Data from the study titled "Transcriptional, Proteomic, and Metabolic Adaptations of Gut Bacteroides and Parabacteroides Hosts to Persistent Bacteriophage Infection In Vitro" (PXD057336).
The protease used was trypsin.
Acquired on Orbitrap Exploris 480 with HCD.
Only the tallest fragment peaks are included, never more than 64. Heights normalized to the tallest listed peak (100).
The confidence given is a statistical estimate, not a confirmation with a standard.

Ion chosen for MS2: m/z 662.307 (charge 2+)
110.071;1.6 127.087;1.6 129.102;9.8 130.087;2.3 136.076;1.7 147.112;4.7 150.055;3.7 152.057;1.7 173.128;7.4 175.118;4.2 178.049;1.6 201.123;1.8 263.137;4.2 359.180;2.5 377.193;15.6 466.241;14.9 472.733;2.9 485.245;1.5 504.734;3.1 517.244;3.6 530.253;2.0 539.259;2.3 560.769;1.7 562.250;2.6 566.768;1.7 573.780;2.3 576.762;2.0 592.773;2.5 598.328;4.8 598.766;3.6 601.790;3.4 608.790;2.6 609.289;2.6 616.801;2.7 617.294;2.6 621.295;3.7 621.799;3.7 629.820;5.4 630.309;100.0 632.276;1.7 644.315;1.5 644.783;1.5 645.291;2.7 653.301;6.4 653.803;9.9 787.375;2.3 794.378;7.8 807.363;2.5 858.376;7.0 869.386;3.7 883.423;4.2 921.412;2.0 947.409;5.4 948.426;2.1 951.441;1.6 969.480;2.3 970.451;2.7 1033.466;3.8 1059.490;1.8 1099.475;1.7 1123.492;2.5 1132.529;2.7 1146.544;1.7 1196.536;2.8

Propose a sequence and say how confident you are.
VM[+15.9949]RNPEDYGAR - 98%

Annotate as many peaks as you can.
p-CH4SO^2+ = 630.309 | y4 = 466.241 | p-NH3^2+ = 653.803 | b7-CH4SO = 794.378 | b7 = 858.376 | p-H2O^2+ = 653.301 | y1 = 175.118 | y7 = 807.363 | y9^2+ = 539.259 | y9-H2O^2+ = 530.253 | y8 = 921.412 | y9-H2O = 1059.490 | imm. Y = 136.076